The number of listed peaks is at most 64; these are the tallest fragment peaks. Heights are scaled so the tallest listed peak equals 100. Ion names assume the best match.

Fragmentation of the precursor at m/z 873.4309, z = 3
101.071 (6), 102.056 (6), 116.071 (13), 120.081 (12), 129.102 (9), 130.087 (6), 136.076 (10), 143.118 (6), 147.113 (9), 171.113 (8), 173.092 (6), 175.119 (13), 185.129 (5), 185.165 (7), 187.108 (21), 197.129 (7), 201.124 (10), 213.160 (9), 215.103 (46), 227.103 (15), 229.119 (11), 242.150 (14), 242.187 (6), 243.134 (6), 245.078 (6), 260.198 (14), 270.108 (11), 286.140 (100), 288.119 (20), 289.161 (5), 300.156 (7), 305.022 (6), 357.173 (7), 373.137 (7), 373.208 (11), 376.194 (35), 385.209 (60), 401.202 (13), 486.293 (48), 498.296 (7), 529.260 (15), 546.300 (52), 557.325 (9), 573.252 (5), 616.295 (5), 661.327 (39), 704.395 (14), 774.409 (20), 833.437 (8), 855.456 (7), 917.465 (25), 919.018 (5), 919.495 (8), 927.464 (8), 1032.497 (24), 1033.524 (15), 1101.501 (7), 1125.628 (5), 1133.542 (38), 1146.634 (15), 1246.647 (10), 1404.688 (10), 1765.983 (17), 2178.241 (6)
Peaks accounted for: 101.071 -> imm(Q), 102.056 -> imm(E), 173.092 -> b2, 175.119 -> y1, 270.108 -> b3-18, 286.140 -> internal-IDG, 288.119 -> b3, 289.161 -> y2, 357.173 -> internal-DLQ, 373.137 -> internal-QDE, 373.208 -> a4, 376.194 -> y3, 401.202 -> b4, 529.260 -> b5, 546.300 -> y5, 616.295 -> b6, 661.327 -> y6, 774.409 -> y7, 917.465 -> y8, 1032.497 -> y9, 1101.501 -> b10, 1133.542 -> y10, 1404.688 -> y13
Ranked matches:
- ATDLQSIQDEISALTDE[+14.0157]IDGISNR - 90%
Elemental formula: C108H180N30O45 | Theoretical neutral mass: 2617.2719 Da | Error: -0.4 ppm | Intensity explained: 48% | Cleavages seen: 16 of 23 | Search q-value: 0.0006 | Precursor neutral mass: 2617.271 Da

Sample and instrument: The sample was obtained from Bacillus subtilis subsp. subtilis str. 168. Sample conditions: strain: 168. Digestion of the proteins employed trypsin. Which instrument? Q Exactive.